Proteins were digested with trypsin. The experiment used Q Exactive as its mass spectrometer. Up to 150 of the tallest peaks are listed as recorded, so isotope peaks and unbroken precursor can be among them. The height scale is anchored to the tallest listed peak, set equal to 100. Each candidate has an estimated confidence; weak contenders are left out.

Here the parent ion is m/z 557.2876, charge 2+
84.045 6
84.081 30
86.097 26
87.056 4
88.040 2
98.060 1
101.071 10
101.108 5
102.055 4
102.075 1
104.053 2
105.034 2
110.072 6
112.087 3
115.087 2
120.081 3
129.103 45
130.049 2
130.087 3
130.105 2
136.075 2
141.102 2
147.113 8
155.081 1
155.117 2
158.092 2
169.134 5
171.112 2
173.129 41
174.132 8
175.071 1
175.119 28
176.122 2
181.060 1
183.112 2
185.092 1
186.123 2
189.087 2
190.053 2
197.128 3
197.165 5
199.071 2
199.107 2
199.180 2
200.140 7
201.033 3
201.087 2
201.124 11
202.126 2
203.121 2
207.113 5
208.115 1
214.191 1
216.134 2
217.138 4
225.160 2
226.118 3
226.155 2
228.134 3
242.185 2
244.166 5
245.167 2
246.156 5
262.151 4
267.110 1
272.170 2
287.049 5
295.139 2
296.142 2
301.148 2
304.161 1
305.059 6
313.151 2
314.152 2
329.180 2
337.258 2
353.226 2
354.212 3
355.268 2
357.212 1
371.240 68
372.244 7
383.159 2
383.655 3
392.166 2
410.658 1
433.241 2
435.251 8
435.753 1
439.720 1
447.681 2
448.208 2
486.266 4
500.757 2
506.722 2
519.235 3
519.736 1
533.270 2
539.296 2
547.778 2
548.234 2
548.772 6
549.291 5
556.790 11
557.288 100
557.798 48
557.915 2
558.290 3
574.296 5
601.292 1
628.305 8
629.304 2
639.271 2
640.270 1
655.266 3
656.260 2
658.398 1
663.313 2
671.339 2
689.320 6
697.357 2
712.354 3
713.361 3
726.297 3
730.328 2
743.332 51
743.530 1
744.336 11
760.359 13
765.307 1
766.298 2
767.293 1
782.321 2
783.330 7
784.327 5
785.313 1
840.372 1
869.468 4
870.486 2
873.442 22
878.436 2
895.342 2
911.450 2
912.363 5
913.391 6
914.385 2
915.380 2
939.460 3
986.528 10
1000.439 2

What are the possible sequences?
NIREDDPVR, probability 0.99

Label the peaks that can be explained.
84.045,immonium E-H2O
86.097,immonium L/I
87.056,a1
88.040,immonium D
102.055,immonium E
112.087,immonium R-NH3
158.092,y1-NH3
175.119,y1
176.122,y1 13C
200.140,a2
228.134,b2
301.148,y5(2+)
354.212,y3-NH3
371.240,y3
372.244,y3 13C
486.266,y4
548.772,p-NH3(2+)
557.288,p(2+)
601.292,y5
628.305,b5
629.304,b5 13C
743.332,b6
744.336,b6 13C
939.460,b8

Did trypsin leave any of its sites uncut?
1 missed: after R3.

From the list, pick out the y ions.
y1, y3, y4 and y5.